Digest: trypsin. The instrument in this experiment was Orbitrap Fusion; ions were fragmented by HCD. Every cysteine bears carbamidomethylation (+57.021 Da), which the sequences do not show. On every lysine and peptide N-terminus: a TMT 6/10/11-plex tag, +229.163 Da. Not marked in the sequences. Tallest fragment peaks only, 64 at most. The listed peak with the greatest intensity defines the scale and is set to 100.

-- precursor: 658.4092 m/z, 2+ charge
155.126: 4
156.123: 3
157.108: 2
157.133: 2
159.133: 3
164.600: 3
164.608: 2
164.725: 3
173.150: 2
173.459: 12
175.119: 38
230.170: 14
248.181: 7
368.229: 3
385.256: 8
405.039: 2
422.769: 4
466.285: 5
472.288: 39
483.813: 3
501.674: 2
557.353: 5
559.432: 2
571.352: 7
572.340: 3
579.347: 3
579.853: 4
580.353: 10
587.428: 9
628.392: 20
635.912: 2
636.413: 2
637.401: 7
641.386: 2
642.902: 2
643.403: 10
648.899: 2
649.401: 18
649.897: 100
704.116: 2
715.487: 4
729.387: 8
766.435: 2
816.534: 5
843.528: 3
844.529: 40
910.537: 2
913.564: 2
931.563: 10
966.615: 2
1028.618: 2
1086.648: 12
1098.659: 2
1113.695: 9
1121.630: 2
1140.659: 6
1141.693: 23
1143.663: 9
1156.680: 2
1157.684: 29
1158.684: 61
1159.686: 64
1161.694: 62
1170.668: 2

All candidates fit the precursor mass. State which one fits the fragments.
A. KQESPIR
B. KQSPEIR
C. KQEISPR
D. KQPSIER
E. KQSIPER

Answer: A
b and y ions with a match: 12 for A, 7 for B, 8 for C, 6 for D and 6 for E.

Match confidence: very high, 99%
Annotation: 157.11 = y1-H2O, 175.12 = y1, 230.17 = intact tag, 368.23 = y3-NH3, 385.26 = y3, 466.29 = b4++, 472.29 = y4, 559.43 = a1, 571.35 = b6++, 587.43 = b1, 649.40 = precursor-H2O++, 649.90 = precursor-NH3++, 715.49 = b2, 729.39 = y6, 816.53 = a3, 844.53 = b3, 931.56 = b4, 1028.62 = b5, 1141.69 = b6